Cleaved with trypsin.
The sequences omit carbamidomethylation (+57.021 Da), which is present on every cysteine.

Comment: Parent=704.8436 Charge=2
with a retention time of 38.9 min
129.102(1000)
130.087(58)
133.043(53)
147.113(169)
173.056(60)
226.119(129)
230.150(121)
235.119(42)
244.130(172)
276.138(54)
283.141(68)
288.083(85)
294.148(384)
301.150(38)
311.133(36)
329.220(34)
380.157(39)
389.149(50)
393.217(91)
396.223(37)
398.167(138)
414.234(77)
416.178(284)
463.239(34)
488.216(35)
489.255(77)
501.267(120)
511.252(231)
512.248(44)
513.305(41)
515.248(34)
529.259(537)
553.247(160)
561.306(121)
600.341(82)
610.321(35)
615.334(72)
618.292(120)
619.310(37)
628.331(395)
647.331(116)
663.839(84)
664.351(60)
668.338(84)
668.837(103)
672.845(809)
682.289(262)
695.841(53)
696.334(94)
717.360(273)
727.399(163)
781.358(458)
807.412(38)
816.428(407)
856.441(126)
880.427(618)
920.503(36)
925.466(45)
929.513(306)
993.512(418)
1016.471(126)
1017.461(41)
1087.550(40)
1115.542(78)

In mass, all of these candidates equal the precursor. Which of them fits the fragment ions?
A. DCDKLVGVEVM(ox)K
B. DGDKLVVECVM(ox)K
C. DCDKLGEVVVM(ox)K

The peptide is DGDKLVVECVM(ox)K (B). Counting the matched b and y ions gives 6 for A, 19 for B and 6 for C.

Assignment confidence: high
Peak labels: 129.102 -> y1-H2O; 130.087 -> y1-NH3; 133.043 -> imm. C(cam); 147.113 -> y1; 173.056 -> b2; 230.150 -> y2-CH4SO; 244.130 -> internal DK; 276.138 -> y2-H2O; 288.083 -> b3; 294.148 -> y2; 301.150 -> internal GDK; 329.220 -> y3-CH4SO; 389.149 -> internal VEC; 393.217 -> y3; 398.167 -> b4-H2O; 414.234 -> internal GDKL; 416.178 -> b4; 488.216 -> internal VVEC; 501.267 -> a5; 511.252 -> b5-H2O; 529.259 -> b5; 553.247 -> y4; 561.306 -> y9(2+); 610.321 -> b6-H2O; 615.334 -> y11-CH4SO(2+); 618.292 -> y5-CH4SO; 628.331 -> b6; 647.331 -> y11(2+); 672.845 -> parent-CH4SO(2+); 682.289 -> y5; 695.841 -> parent-H2O(2+); 696.334 -> parent-NH3(2+); 717.360 -> y6-CH4SO; 727.399 -> b7; 781.358 -> y6; 816.428 -> y7-CH4SO; 856.441 -> b8; 880.427 -> y7; 929.513 -> y8-CH4SO; 993.512 -> y8; 1016.471 -> b9; 1087.550 -> a10; 1115.542 -> b10